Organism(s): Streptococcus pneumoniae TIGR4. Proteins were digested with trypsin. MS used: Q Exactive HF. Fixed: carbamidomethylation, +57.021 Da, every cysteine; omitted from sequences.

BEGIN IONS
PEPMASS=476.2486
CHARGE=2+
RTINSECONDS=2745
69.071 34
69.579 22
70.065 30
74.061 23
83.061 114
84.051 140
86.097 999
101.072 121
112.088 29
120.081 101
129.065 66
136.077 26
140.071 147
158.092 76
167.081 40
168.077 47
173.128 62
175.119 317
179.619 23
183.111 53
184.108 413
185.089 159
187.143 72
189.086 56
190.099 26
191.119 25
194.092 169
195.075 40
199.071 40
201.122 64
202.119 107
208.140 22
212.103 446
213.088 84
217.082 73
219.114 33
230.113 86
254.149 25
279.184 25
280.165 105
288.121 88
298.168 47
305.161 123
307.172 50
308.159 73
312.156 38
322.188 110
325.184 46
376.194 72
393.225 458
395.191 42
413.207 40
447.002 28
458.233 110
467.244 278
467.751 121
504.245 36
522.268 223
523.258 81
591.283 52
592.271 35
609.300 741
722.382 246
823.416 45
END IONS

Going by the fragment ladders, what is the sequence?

Precursor: m/z 476.2486; charge: 2+; neutral mass: 950.483 Da.

y-ion ladder, read starting at the C-terminus, from H2O plus a proton (19.018):
y1 175.119: +156.101 = R
y2 322.188: +147.069 = F
y3 393.225: +71.037 = A
y4 522.268: +129.043 = E
y5 609.300: +87.032 = S
y6 722.382: +113.082 = L/I
From the end of the y ladder to the whole peptide (MH+): 229.11 = a gap, perhaps Q + T

Sequence with mass gaps: [229.11 Da]LSEAFR. Any L could be I.

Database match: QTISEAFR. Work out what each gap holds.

229.11 Da is QT, whose residues add up to 229.106.
The whole peptide comes to 950.482 Da, against 950.483 measured.

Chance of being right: 99%
Interpreted peaks:
immonium T 74.061
immonium L/I 86.097
a1 101.072
immonium R-17 112.088
immonium F 120.081
y1-17 158.092
internal IS-28 173.128
y1 175.119
internal IS-18 183.111
internal SE-28 189.086
internal AF-28 191.119
internal SE-18 199.071
internal IS 201.122
a2 202.119
b2-18 212.103
b2-17 213.088
internal SE 217.082
internal AF 219.114
b2 230.113
internal SEA 288.121
y2-17 305.161
y2 322.188
b3-18 325.184
y3-17 376.194
y3 393.225
b4-17 413.207
precursor-18^2+ 467.244
y4 522.268
y5-18 591.283
y5-17 592.271
y5 609.300
y6 722.382